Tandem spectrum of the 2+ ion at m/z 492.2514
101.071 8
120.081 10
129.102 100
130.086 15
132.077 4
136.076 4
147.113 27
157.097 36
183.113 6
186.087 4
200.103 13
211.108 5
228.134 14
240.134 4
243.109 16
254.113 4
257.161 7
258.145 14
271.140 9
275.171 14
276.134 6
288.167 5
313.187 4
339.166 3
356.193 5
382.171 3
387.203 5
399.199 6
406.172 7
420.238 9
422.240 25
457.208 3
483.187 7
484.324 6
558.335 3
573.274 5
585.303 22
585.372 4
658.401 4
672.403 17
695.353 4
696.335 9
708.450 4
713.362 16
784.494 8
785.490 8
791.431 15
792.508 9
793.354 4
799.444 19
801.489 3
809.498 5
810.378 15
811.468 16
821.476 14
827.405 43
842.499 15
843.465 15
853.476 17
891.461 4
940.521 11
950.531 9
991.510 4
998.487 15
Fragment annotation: y1 147.11, y2 275.17, y3 422.24, y4 585.30, y5 713.36, y6 827.41, b1 157.10, b2 271.14, b3 399.20, y1-17 130.09, y2-18 257.16, y2-17 258.15, y5-17 696.34, y6-17 810.38, b2-17 254.11, b3-17 382.17, a1 129.10, internal-NQ 243.11, internal-FQ 276.13, internal-NQY 406.17, Imm-Q 101.07, Imm-F 120.08, Imm-Y 136.08
Possible sequences:
1. (carb)-LNQYFQK, probability 0.99
Modifications: carbamylation on the N-terminus
Molecular formula: C45H66N12O13
Monoisotopic mass: 982.4872 Da
Precursor error: +1.0 ppm
Bond coverage: 6 of 6
Protein match: ATP-dependent RNA helicase A (DHX9, Q08211)
Protein's organism: Homo sapiens

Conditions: organism=Homo sapiens. The sample: material: cells; strain: 143B.TK- and its rho0 derivative (mixed); method: SILAC labelling, Q Exactive; silac mix: rho0 cells versus parental 143B.TK- cells. The peptides come from proteins digested with trypsin. Fragmented by HCD.